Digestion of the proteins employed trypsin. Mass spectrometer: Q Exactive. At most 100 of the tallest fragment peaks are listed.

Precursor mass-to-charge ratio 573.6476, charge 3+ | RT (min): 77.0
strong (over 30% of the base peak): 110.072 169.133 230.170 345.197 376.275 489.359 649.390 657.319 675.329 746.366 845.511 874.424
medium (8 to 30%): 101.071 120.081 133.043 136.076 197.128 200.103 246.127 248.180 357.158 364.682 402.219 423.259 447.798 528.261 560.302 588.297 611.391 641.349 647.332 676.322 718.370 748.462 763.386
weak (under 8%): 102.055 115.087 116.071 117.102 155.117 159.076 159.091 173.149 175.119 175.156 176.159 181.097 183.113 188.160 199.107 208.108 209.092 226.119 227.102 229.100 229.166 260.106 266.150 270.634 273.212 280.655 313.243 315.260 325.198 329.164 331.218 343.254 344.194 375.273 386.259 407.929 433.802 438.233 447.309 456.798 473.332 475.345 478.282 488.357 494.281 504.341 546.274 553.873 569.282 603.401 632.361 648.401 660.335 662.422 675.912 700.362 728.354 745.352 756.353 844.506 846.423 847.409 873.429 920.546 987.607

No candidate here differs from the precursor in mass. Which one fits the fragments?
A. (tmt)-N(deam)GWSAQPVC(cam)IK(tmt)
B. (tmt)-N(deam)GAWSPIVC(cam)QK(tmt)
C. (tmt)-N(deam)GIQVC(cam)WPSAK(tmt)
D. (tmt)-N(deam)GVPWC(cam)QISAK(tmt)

Best fit: A

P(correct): 99%
Fragment ions:
| m/z | ion |
|---|---|
| 101.071 | immonium Q |
| 133.043 | immonium C(cam) |
| 159.076 | internal SA |
| 159.091 | immonium W |
| 169.133 | internal PV-CO |
| 197.128 | internal PV |
| 200.103 | internal AQ |
| 226.119 | internal QP |
| 230.170 | whole tag |
| 260.106 | internal VC(cam) |
| 325.198 | y3++ |
| 345.197 | b1 |
| 357.158 | internal PVC(cam) |
| 376.275 | y1 |
| 402.219 | b2 |
| 423.259 | y5++ |
| 489.359 | y2 |
| 560.302 | a3 |
| 588.297 | b3 |
| 632.361 | y3-NH3 |
| 647.332 | a4 |
| 649.390 | y3 |
| 657.319 | b4-H2O |
| 675.329 | b4 |
| 718.370 | a5 |
| 728.354 | b5-H2O |
| 746.366 | b5 |
| 748.462 | y4 |
| 845.511 | y5 |
| 874.424 | b6 |